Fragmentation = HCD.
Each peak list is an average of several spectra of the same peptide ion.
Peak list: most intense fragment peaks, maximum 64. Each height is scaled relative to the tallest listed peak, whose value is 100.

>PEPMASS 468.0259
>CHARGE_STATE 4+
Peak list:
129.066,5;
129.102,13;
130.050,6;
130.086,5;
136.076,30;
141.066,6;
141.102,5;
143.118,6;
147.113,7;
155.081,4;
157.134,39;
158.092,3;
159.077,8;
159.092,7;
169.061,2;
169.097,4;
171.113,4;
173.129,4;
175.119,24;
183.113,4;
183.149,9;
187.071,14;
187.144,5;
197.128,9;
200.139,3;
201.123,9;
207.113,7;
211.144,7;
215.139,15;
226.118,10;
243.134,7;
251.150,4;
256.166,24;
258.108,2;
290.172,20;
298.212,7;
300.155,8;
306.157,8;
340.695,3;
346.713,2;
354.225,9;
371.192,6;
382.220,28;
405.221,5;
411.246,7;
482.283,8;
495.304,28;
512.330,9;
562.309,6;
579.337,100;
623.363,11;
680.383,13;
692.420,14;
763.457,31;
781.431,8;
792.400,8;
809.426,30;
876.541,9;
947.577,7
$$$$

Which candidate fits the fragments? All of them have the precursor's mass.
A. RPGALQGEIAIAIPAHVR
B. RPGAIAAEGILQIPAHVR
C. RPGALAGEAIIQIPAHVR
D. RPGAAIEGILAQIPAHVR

Option A. Looking at matched b and y ions, we get 18 for A, 9 for B, 10 for C and 8 for D.

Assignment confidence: near certain, 99%
Annotated peaks: 175.119 = y1, 411.246 = y3, 482.283 = y4, 579.337 = y5, 290.172 = y5 2+, 692.420 = y6, 346.713 = y6 2+, 763.457 = y7, 876.541 = y8, 947.577 = y9, 354.225 = y10 3+, 382.220 = b4, 495.304 = b5, 623.363 = b6, 680.383 = b7, 340.695 = b7 2+, 809.426 = b8, 405.221 = b8 2+, 158.092 = y1-NH3, 562.309 = y5-NH3, 792.400 = b8-NH3, 781.431 = a8, 129.066 = internal GA, 141.102 = internal PA-CO, 155.081 = internal PG, 159.077 = internal GE-CO, 169.061 = internal GE-H2O, 169.097 = internal PA, 183.149 = internal IP-CO, 187.071 = internal GE, 211.144 = internal IP, 215.139 = internal EI-CO, 226.118 = internal PGA, 243.134 = internal EI, 256.166 = internal AIA, 298.212 = internal IAI, 300.155 = internal GEI, 306.157 = internal PAH, 371.192 = internal GEIA